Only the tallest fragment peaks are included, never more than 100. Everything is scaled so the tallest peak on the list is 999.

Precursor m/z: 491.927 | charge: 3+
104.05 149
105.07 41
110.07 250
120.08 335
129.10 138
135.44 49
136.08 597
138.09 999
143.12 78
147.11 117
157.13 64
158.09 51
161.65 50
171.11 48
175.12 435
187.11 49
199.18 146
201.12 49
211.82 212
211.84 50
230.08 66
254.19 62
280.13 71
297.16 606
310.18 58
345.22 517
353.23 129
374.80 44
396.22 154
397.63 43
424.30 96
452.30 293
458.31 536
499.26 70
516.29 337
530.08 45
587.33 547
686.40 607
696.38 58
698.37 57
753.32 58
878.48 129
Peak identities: 458.31 is y4, 345.22 is y3, 175.12 is y1, 452.30 is b4, 104.05 is imm(M), 353.23 is b3, 424.30 is a4, 698.37 is b6, 158.09 is y1-NH3
Putative peptide: RPVVMDNGM(+15.99)IAVR (80%); alternatively RPVVM(+15.99)DNGMIAVR (20%)
These differ only in where the modification sits.
From protein: Lipoamide acyltransferase component of branched-chain alpha-keto acid dehydrogenase complex (bfmBB, P37942)
Residues: 372-384

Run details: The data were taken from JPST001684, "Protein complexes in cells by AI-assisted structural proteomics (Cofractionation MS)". The sample was taken from Bacillus subtilis subsp. subtilis str. 168. Digested with trypsin. Source instrument: Q Exactive.